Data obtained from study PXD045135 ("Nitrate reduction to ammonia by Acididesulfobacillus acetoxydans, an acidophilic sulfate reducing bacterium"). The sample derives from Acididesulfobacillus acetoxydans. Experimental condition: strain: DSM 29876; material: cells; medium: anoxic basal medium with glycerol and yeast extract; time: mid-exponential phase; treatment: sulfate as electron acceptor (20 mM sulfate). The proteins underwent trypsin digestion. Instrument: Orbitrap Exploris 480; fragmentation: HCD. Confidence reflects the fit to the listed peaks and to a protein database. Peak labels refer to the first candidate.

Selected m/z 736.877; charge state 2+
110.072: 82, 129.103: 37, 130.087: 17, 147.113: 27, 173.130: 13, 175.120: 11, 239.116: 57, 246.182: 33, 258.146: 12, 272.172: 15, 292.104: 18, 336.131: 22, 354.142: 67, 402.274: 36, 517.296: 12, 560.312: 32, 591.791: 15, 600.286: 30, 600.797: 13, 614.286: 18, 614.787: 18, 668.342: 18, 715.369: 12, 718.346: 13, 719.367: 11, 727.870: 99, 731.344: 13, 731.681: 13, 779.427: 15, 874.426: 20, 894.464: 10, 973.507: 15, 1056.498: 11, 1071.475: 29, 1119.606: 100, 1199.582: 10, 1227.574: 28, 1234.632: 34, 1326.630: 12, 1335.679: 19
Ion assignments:
y1	147.113
y2	246.182
y4	402.274
y5	517.296
y7	779.427
y8	894.464
y10	1119.606
y10++	560.312
y11	1234.632
y12	1335.679
y12++	668.342
b2	239.116
b3	354.142
b9	1071.475
b11	1227.574
b11++	614.286
b12	1326.630
y1-H2O	129.103
y1-NH3	130.087
b3-H2O	336.131
prec-H2O++	727.870
internal PKDYVD	718.346
imm(H)	110.072
b11++ iso1	614.787
Top candidate: HTDPKDYVDGVVK, 99%
Calculated monoisotopic mass: 1471.7307 Da
Bond coverage: 9 of 12
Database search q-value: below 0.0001
Protein match: Methionine--tRNA ligase (metG, A0A8S0WVU4)
Residues: 93-105
Taxon: Acididesulfobacillus acetoxydans
Stretches of unproven order: P4-K5, Y7-V8, G10-V11